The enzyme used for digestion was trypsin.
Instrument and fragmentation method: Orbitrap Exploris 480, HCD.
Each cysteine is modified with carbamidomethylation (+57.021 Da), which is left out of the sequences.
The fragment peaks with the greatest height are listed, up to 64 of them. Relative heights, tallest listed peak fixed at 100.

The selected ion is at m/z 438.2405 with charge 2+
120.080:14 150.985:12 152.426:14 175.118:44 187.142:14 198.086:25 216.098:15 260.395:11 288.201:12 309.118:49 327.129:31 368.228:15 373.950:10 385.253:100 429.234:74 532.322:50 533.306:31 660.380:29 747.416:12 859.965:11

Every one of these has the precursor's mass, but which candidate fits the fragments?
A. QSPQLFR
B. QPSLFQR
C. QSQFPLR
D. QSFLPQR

It's C: QSQFPLR. Matched b and y ions per candidate: 4 for A, 2 for B, 7 for C and 4 for D.

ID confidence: 0.99
Peaks accounted for:
- 120.080: imm F
- 175.118: y1
- 198.086: b2-H2O
- 216.098: b2
- 288.201: y2
- 327.129: b3-NH3
- 368.228: y3-NH3
- 385.253: y3
- 429.234: precursor-H2O^2+
- 532.322: y4
- 660.380: y5
- 747.416: y6